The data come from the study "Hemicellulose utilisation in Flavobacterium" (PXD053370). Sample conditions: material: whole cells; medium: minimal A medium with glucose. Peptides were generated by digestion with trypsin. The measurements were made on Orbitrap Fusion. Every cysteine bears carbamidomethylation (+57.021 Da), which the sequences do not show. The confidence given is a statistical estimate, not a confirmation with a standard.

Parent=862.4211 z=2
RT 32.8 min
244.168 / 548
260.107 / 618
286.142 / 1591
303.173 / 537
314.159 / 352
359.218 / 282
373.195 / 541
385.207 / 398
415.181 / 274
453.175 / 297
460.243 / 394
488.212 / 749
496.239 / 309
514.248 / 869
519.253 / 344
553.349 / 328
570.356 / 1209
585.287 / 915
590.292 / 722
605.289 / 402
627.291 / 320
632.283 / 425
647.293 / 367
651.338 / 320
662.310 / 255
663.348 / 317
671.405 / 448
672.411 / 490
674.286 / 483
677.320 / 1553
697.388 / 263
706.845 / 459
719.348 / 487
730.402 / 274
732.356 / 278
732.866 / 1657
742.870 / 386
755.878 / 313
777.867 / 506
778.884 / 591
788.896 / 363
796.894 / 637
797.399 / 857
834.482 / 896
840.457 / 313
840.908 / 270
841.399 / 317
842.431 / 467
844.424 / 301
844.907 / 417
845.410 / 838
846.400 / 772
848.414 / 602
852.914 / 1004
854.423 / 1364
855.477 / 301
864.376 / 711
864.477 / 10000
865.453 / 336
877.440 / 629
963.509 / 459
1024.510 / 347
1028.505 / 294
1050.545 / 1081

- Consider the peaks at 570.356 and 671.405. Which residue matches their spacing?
  Taking the difference yields 101.049, in agreement with threonine (T), residue mass 101.048.

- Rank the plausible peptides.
  MQLDWSEYTPTKPK
Certainty: secure, 99%

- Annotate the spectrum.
  m/z 244.168: y2+
m/z 260.107: b2+
m/z 373.195: b3+
m/z 488.212: b4+
m/z 570.356: y5+
m/z 671.405: y6+
m/z 674.286: b5+
m/z 732.866: y12++
m/z 796.894: y13++
m/z 797.399: y13++ isotope
m/z 834.482: y7+
m/z 963.509: y8+
m/z 1050.545: y9+

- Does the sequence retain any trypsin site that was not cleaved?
  Missed sites: 0.